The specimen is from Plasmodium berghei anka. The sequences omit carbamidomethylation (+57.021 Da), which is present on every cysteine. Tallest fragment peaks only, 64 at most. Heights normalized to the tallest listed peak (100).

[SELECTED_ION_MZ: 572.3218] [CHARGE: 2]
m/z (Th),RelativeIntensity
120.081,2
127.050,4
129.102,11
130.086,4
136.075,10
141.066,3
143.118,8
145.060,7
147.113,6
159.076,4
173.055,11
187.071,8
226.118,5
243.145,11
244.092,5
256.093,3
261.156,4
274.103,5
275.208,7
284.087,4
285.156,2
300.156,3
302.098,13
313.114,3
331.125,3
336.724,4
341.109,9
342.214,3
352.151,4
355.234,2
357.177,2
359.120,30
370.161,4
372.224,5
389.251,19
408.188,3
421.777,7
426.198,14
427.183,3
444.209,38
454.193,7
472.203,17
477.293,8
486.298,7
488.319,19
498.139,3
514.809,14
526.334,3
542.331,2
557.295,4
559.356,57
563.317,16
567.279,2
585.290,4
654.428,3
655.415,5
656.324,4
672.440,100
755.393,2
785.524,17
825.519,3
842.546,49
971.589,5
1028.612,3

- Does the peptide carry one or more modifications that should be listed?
  Yes, report deamidation on N1.

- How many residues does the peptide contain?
  Its length is 11 residues.

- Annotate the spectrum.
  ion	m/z
y1 +K	147.113
y2 +K	275.208
y3 +N	389.251
y4 +V	488.319
y5 +A	559.356
y6 +I	672.440
y6²⁺	336.724
y7 +I	785.524
y8 +G	842.546
y8²⁺	421.777
y9 +E	971.589
y9²⁺	486.298
y10 +G	1028.612
y10²⁺	514.809
b2 +N(+0.98)G	173.055
b3 +E	302.098
b4 +G	359.120
b5 +I	472.203
b6 +I	585.290
b7 +A	656.324
b8 +V	755.393
y1-H2O	129.102
y1-NH3	130.086
y3-NH3	372.224
y5-NH3	542.331
y6-NH3	655.415
y8-NH3	825.519
y9-H2O²⁺	477.293
b3-H2O	284.087
b4-H2O	341.109
b5-H2O	454.193
b6-H2O	567.279
a2	145.060
a3	274.103
a4	331.125
a5	444.209
a6	557.295
precursor-H2O²⁺	563.317
GE-CO internal	159.076
GE internal	187.071
NK internal	243.145
GEG internal	244.092
AVN internal	285.156
EGI internal	300.156
VNK internal	342.214
GIIA internal	355.234
GEGI internal	357.177

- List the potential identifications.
  N(+0.98)GEGIIAVNKK
Assignment confidence: 99%

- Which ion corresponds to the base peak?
  The peak at m/z 672.440 is assigned to y6, which represents the last 6 residues (IAVNKK), charge 1+.

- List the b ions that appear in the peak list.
  b2, b3, b4, b5, b6, b7 and b8.

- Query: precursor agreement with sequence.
  The error is -0.4 ppm relative to the theoretical m/z of 572.3220.